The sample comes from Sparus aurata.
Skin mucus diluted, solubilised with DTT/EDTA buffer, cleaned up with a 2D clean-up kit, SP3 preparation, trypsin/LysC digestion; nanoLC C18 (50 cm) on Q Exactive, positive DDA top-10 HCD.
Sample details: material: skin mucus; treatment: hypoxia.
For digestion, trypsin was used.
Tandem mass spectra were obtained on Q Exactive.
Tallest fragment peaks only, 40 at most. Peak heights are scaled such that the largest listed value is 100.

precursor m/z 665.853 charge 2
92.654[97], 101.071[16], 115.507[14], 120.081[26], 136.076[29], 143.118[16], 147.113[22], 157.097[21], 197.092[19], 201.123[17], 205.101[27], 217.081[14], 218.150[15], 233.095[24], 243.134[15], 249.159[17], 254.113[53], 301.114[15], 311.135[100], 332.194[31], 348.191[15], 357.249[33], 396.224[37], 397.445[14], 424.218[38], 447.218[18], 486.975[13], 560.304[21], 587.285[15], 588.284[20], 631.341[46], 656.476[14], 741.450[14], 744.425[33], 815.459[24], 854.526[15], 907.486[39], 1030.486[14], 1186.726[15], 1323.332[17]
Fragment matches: 147.113 y1; 218.150 y2; 332.194 y3; 447.218 y4; 560.304 y5; 631.341 y6; 744.425 y7; 907.486 y8; 197.092 b2; 254.113 b3; 311.135 b4; 424.218 b5; 587.285 b6; 201.123 y2-NH3; 396.224 a5; 301.114 int(DNA); 348.191 int(YLA); 136.076 imm(Y)
Proposed sequence: VN[Ammonia-loss]GGIYLAIDNAK, probability 75%; else anything else, probability 25%
Observed mass: 1329.691 Da